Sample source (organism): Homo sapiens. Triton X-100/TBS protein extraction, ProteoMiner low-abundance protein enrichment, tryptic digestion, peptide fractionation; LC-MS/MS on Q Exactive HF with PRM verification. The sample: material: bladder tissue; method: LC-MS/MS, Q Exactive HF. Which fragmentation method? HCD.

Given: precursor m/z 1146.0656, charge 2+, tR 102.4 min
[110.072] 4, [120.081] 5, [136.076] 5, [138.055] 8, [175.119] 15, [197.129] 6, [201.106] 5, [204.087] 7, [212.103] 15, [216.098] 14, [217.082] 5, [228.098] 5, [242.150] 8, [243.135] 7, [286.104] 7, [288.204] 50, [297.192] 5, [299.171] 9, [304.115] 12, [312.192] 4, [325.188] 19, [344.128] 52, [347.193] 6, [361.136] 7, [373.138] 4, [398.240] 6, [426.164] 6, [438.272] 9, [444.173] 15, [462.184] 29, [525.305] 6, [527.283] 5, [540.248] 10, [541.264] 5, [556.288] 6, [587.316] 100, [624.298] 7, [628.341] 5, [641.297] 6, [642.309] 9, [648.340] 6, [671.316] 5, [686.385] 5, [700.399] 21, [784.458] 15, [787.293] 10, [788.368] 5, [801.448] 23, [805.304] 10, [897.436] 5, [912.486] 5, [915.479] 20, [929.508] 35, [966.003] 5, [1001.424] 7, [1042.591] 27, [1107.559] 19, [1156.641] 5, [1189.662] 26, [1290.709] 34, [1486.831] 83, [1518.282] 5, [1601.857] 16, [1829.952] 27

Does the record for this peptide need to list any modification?
No, none to report.

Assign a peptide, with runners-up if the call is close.
ASSDTPMDPVTFIQTLPSDLR
P(correct): 99%

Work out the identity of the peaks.
120.081 imm F, 175.119 y1, 197.129 int PV, 217.082 int DT, 228.098 b3-H2O, 242.150 int IQ, 286.104 int SDT-H2O, 288.204 y2, 304.115 int SDT, 312.192 int TLP, 344.128 int PMD, 361.136 b4, 444.173 b5-H2O, 462.184 b5, 540.248 int PMDPV, 587.316 y5, 641.297 int PMDPVT, 686.385 y12-H2O 2+, 700.399 y6, 787.293 b8-H2O, 801.448 y7, 805.304 b8, 912.486 y8-NH3, 915.479 y16 2+, 929.508 y8, 966.003 y17 2+, 1001.424 b10, 1042.591 y9, 1189.662 y10, 1290.709 y11, 1486.831 y13, 1601.857 y14, 1829.952 y16

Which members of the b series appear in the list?
b4, b5, b8 and b10.

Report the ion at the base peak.
For m/z 587.316, the assignment is y5: the last 5 residues (PSDLR), charge 1+.

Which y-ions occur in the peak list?
y1, y2, y5, y6, y7, y8, y9, y10, y11, y13, y14, y16 and y17.

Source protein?
E3 ubiquitin-protein ligase HUWE1 (HUWE1, Q7Z6Z7), residues 3050 to 3070.